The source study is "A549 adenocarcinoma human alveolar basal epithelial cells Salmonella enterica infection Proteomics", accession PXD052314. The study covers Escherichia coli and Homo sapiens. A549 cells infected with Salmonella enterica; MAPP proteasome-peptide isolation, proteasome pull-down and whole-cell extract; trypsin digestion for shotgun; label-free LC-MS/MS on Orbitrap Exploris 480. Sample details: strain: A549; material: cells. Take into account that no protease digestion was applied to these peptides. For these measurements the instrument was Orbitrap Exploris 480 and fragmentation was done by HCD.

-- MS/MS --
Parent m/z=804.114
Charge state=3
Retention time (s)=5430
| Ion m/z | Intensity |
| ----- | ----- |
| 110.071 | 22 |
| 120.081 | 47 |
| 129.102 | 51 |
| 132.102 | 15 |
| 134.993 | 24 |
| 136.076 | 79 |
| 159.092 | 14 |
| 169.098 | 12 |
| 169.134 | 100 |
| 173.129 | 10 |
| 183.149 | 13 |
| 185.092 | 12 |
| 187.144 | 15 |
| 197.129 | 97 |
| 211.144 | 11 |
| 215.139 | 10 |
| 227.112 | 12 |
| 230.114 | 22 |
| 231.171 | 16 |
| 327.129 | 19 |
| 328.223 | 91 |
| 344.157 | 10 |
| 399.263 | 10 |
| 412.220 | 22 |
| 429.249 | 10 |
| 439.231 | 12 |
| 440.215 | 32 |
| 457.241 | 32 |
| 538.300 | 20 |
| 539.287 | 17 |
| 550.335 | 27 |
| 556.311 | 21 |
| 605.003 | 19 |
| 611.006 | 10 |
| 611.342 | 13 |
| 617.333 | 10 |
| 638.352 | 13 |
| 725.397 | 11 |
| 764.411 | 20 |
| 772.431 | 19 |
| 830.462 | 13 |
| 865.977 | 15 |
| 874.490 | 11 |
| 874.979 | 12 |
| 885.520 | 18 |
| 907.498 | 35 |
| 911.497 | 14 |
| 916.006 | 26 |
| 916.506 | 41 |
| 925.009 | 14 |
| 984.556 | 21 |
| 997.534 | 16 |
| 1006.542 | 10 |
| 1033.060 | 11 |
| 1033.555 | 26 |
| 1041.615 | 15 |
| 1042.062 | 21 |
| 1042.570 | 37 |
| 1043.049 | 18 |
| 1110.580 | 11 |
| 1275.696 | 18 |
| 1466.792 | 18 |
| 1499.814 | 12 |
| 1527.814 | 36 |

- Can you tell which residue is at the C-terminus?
  L/I (leucine or isoleucine).

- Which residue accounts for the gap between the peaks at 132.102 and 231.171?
  The residue matching the gap of 99.069 is valine (V), residue mass 99.068.

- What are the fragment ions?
  169.134 -> int. VP-CO, 197.129 -> int. VP, 328.223 -> y3, 136.076 -> Imm-Y, 120.081 -> Imm-F, 916.506 -> b16-H2O++ M+1, 1042.570 -> b18++ M+1, 440.215 -> b4-NH3, 457.241 -> b4, 1033.555 -> b18-NH3++, 916.006 -> b16-H2O++, 230.114 -> b2, 110.071 -> Imm-H, 1042.062 -> b18++, 556.311 -> b5, 538.300 -> b5-H2O, 327.129 -> b3-NH3, 1466.792 -> b12, 539.287 -> b5-NH3, 231.171 -> y2, 997.534 -> b17-H2O++, 132.102 -> y1, 865.977 -> b15-NH3++, 925.009 -> b16++, 830.462 -> b14-NH3++, 183.149 -> int. PL-CO, 169.098 -> int. AP, 439.231 -> b4-H2O, 874.490 -> b15++, 1033.060 -> b18-H2O++, 211.144 -> int. PL, 344.157 -> b3, 399.263 -> y4, 1006.542 -> b17++, 617.333 -> int. PLATYA, 429.249 -> a4

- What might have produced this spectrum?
  QTNLVPYPRIHFPLATYAPVI (confident)

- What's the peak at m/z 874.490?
  The ion b15++ gives the peak at m/z 874.490; it corresponds to the first 15 residues (QTNLVPYPRIHFPLA), charge 2+.

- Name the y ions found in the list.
  y1, y2, y3 and y4.

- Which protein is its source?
  Tubulin alpha-1A chain (TUBA1A, Q71U36, Homo sapiens), residues 256 to 276; number of other genes with the same peptide: 5.